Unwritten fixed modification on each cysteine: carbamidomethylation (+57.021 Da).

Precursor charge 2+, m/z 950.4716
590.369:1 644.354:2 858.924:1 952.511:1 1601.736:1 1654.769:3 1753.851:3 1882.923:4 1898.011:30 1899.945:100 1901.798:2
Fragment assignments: 644.354 y5; 1601.736 y12; 590.369 b5; 1654.769 b13; 1753.851 b14; 1899.945 precursor
Call: GKLYKQEMYDHNFVK (probable, 90%)
Modified residues: none | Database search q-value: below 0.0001 | From protein: RHS repeat protein (D1632_15390, A0A3M7L862) | Residues: 703-717 | Species: Chryseobacterium nematophagum | Precursor neutral mass: 1898.929 Da | Residues whose order the peaks leave open: G1-L3, Y4-K5, Q6-D10, H11-F13

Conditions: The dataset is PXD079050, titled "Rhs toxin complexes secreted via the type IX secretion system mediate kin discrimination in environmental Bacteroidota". This one is from Chryseobacterium nematophagum. The sample: material: culture supernatant (secreted proteins); genotype: wild type; time: overnight culture; extract: TCA precipitation. Digestion of the proteins employed trypsin. Acquisition was done on timsTOF HT.